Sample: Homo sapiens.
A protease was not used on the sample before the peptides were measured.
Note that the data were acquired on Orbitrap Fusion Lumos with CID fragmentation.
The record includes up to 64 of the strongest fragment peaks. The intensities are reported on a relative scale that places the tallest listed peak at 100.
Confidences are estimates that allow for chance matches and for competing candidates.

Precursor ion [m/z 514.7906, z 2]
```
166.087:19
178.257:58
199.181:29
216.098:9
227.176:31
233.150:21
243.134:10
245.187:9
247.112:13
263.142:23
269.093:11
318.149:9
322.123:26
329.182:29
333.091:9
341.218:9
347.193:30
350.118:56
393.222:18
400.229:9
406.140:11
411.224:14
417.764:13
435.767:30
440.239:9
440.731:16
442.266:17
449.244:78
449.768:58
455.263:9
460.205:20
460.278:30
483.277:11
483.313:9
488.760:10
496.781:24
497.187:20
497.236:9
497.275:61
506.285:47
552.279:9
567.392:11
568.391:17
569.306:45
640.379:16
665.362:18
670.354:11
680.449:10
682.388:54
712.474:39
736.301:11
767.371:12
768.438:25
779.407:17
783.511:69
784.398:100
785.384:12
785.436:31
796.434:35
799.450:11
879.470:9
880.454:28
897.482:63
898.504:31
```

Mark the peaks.
199.181 (a2) | 216.098 (int NT) | 227.176 (b2) | 233.150 (y2) | 329.182 (y3-H2O) | 341.218 (b3) | 347.193 (y3) | 442.266 (y4-H2O) | 455.263 (b4) | 460.278 (y4) | 552.279 (b5-NH3) | 569.306 (b5) | 665.362 (b6-NH3) | 670.354 (y6-H2O) | 682.388 (b6) | 768.438 (a7) | 779.407 (b7-NH3) | 784.398 (y7-H2O) | 785.384 (y7-NH3) | 796.434 (b7) | 879.470 (b8-H2O) | 880.454 (b8-NH3) | 897.482 (b8)

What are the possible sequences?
{"ILNNNLNTL": "99%"}
Probably mixed in: VM[+15.9949]APRTLLL/2 at m/z 515.31, with 245.187 (y2) | 247.112 (b2) | 318.149 (b3) | 712.474 (y6) | 783.511 (y7) | 785.436 (b7)